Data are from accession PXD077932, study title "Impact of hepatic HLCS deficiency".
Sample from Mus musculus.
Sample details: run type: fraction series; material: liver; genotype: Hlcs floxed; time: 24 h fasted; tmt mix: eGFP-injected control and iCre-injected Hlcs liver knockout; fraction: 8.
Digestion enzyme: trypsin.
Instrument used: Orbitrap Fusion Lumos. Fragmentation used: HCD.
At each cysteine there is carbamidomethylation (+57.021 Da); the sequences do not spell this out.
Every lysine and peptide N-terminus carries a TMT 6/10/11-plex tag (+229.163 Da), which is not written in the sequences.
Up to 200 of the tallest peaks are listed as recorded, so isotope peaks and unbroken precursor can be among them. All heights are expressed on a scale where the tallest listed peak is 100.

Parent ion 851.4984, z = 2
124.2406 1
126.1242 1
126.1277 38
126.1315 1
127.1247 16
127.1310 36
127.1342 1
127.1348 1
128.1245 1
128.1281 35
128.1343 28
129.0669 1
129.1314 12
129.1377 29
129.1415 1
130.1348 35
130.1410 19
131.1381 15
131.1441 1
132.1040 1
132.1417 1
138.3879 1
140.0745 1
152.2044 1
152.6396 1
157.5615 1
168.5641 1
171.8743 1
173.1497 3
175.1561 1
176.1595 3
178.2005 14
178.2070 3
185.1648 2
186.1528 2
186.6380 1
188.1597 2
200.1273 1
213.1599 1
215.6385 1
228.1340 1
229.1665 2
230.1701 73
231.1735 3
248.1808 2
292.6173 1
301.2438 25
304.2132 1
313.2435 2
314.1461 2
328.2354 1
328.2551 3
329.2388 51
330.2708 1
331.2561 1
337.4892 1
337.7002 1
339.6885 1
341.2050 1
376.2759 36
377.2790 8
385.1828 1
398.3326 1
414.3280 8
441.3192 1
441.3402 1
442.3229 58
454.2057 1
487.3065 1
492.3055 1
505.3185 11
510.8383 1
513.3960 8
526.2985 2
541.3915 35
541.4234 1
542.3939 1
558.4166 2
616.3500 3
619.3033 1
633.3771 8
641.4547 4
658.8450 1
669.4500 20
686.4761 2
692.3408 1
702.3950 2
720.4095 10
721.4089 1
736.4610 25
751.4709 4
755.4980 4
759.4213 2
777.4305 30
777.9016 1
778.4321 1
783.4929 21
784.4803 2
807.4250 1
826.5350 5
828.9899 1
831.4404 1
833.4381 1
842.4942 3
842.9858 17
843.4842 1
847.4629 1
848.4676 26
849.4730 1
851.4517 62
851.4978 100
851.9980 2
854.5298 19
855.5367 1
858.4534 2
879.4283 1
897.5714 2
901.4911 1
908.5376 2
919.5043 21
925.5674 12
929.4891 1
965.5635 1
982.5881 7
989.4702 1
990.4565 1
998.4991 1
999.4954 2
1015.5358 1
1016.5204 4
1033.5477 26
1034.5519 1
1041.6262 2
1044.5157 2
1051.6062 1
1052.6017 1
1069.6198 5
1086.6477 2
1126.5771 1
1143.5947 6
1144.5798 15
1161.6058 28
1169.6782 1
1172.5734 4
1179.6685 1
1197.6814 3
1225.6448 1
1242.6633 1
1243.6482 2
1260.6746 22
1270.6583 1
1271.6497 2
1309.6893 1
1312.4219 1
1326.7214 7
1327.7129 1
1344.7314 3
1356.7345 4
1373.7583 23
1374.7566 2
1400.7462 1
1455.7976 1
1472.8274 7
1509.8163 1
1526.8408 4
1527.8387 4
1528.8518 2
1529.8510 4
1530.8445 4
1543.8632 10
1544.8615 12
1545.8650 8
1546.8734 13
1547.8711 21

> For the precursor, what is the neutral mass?
The m/z less the proton mass (1.00728), all multiplied by 2, is 1700.982 Da.

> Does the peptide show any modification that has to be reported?
Nope.

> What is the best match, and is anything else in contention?
VLVQNAAGSQEK 99%

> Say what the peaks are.
851.50 (p(2+)); 230.17 (tag ion); 442.32 (b2); 329.24 (b1); 126.13 (reporter); 376.28 (y1); 127.13 (reporter); 130.13 (reporter); 541.39 (b3); 128.13 (reporter); 777.43 (y5); 129.14 (reporter); 1161.61 (y9); 128.13 (reporter); 1033.55 (y8); 848.47 (y6); 301.24 (a1); 1373.76 (y11); 1260.67 (y10); 783.49 (b5); 919.50 (y7); 669.45 (b4); 130.14 (reporter); 854.53 (b6); 842.99 (p-17(2+)); 127.12 (reporter); 131.14 (reporter); 1144.58 (y9-17); 129.13 (reporter); 925.57 (b7); 505.32 (y2); 720.41 (y4); 377.28 (y1 13C); 513.40 (a3); 633.38 (y3); 414.33 (a2); 982.59 (b8); 1326.72 (b11); 1143.59 (y9-18); 1069.62 (b9); 826.54 (a6); 641.45 (a4); 1016.52 (y8-17); 755.50 (a5); 1356.73 (y11-17); 1197.68 (b10); 842.49 (p-18(2+)); 616.35 (y3-17); 231.17 (tag ion 13C); 1041.63 (a9); 1243.65 (y10-17); 314.15 (int(QNA)); 897.57 (a7); 908.54 (b7-17); 852.00 (p(2+) 13C); 1374.76 (y11 13C); 185.16 (int(LV-28)); 759.42 (y5-18); 702.40 (y4-18); 901.49 (y7-18); 129.14 (reporter); 1169.68 (a10); 128.12 (reporter); 721.41 (y4 13C); 487.31 (y2-18); 1034.55 (y8 13C); 542.39 (b3 13C); 1015.54 (y8-18); 1242.66 (y10-18); 385.18 (int(QNAA)); 126.12 (reporter); 126.13 (reporter); 1179.67 (b10-18); 1309.69 (b11-17); 778.43 (y5 13C); 1052.60 (b9-17); 849.47 (y6 13C); 965.56 (b8-17); 843.48 (p-17(2+) 13C); 831.44 (y6-17); 132.14 (reporter 13C); 1051.61 (b9-18); 855.54 (b6 13C); 127.13 (reporter); 228.13 (int(VQ)); 129.07 (int(AG)); 131.14 (reporter); 213.16 (int(LV)); 127.13 (reporter)

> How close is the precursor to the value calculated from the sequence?
The calculated m/z equals 851.4986; accordingly, the error equals -0.3 ppm.

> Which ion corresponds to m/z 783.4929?
The ion at m/z 783.4929 is b5, corresponding to the first 5 residues (VLVQN), charge 1+.

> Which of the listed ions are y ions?
y1, y2, y3, y4, y5, y6, y7, y8, y9, y10 and y11.

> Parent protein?
Talin-1 (Tln1, P26039), residues 2032 to 2043.